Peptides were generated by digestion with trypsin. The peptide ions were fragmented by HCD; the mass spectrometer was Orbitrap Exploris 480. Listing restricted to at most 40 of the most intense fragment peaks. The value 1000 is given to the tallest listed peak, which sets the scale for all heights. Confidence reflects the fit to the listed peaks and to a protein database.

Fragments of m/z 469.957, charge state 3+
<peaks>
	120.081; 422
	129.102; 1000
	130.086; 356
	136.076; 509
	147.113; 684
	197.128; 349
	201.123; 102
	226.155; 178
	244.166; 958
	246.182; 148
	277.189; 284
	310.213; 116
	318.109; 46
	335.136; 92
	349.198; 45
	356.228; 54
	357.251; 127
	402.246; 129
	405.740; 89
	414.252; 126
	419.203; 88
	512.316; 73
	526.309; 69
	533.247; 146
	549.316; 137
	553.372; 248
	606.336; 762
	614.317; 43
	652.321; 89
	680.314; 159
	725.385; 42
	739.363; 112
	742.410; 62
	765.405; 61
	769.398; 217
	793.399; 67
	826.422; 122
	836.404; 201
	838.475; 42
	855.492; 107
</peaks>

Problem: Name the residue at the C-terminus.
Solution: Lysine, symbol K.

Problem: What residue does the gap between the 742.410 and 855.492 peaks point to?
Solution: They sit 113.082 apart, and that matches leucine or isoleucine (L/I) (residue mass 113.084).

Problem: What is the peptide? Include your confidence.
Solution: KLNKEELPVIPK - 0.99

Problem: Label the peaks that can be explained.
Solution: 129.10 y1-H2O | 130.09 y1-NH3 | 147.11 y1 | 226.16 y2-H2O | 244.17 y2 | 277.19 y5 2+ | 310.21 internal-LPV | 356.23 b3 | 357.25 y3 | 526.31 b9 2+ | 553.37 y5 | 725.39 b6-NH3 | 742.41 b6 | 838.48 b7-NH3 | 855.49 b7